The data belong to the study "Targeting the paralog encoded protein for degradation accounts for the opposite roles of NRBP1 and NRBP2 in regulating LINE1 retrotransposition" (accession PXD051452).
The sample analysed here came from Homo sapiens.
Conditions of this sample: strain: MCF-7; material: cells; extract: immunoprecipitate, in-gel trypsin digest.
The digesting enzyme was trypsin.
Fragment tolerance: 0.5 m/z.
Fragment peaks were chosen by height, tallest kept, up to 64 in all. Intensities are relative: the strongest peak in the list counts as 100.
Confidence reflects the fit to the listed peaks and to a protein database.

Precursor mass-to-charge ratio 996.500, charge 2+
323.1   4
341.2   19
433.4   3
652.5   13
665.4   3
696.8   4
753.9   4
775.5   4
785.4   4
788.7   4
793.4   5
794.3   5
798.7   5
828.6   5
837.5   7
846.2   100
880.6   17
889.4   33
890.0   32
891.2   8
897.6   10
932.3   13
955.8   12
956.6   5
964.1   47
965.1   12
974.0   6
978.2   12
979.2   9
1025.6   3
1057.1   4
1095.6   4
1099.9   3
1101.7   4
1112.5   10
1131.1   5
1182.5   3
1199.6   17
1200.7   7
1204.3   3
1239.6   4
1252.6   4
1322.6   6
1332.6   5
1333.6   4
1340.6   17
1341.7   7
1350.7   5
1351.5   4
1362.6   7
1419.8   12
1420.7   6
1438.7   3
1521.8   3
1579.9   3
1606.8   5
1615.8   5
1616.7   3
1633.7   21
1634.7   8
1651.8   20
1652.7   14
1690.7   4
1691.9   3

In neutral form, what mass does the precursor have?
The value is 1990.985 Da, the product of (m/z − 1.00728) and 2.

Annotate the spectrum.
341.2 y3 +PPK, 652.5 y6 +PTL, 897.6 y9 +SGT, 1025.6 y10 +Q, 1112.5 y11 +S, 1199.6 y12 +S, 1362.6 y13 +Y, 1419.8 y14 +G, 753.9 y15²⁺ +S, 1690.7 y17 +PS, 846.2 y17²⁺, 889.4 y18²⁺ +S, 1182.5 b12, 1239.6 b13 +G, 1340.6 b14 +T, 1651.8 b17 +PTL, 323.1 y3-H2O, 775.5 b8-H2O, 1322.6 b14-H2O, 1521.8 b16-NH3, 1633.7 b17-H2O, 1200.7 y12+i, 1341.7 b14+i, 1634.7 b17-H2O+i, 1652.7 b17+i, 1691.9 y17+i

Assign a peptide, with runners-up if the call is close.
TLSPSSGYSSQSGTPTLPPK
Probability correct: 0.99
Lower-ranked matches: nothing close

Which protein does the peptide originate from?
NHS-like protein 3 (NHSL3, Q9P206), residues 518 to 537.

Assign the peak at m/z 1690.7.
It is y17 at m/z 1690.7: the last 17 residues (PSSGYSSQSGTPTLPPK), charge 1+.

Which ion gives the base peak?
The peak at m/z 846.2 belongs to y17²⁺, i.e. the last 17 residues (PSSGYSSQSGTPTLPPK), charge 2+.

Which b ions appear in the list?
b12, b13, b14 and b17.